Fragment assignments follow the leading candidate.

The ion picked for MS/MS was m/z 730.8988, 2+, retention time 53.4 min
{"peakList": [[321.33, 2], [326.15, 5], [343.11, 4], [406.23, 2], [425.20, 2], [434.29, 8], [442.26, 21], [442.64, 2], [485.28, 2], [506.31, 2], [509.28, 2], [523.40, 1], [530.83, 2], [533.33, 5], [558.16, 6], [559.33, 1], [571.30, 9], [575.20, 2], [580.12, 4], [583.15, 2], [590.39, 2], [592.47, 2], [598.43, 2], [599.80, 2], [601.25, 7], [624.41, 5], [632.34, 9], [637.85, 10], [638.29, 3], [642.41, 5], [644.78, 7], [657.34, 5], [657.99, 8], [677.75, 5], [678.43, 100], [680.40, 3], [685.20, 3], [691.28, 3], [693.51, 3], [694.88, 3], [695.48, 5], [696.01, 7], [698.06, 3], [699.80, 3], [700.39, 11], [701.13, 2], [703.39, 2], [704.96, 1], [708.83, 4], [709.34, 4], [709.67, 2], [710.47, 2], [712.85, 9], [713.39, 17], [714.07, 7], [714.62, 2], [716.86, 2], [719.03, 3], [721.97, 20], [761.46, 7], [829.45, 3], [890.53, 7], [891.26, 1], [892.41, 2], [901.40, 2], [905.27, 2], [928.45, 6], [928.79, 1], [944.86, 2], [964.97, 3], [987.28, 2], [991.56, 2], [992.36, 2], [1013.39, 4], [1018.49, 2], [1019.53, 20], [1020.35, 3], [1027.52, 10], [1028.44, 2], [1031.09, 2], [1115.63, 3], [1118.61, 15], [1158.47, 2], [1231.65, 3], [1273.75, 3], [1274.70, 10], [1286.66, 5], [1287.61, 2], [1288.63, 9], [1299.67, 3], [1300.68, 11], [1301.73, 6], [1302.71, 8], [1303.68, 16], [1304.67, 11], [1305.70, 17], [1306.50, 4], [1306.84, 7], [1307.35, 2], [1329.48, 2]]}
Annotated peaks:
y3 +PAR: 343.11
y4 +V: 442.26
y5 +E: 571.30
y6 +E: 700.39
y7 +E: 829.45
y8 +V: 928.45
y9 +V: 1027.52
b1 +[+304.2071]-E: 434.29
b2 +V: 533.33
b3 +V: 632.34
b4 +E: 761.46
b5 +E: 890.53
b6 +E: 1019.53
b7 +V: 1118.61
b9 +PA: 1286.66
y3-NH3: 326.15
a1: 406.23
a6: 991.56
p-H2O(2+): 721.97
b6 13C: 1020.35
y9 13C: 1028.44
b9 13C: 1287.61
Assignment: [+304.2071]-EVVEEEVPAR (confidence 99%)
Mods: a TMTpro tag on the N-terminus | Molecular formula: C57[13C]7H106N14[15N]2O22 | Bond coverage: 8 of 9 | Neutral mass: 1459.783 Da | Order taken from the database: P8-A9

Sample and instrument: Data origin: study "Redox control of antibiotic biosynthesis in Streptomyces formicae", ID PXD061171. Taxonomy: Streptomyces formicae. The sample: material: whole-cell biomass; medium: SFM agar; time: 5 days growth. Protein cleavage by trypsin. The instrument in this experiment was Orbitrap Eclipse; ions were fragmented by CID. Low-resolution MS/MS; allow 0.5 m/z on fragment masses.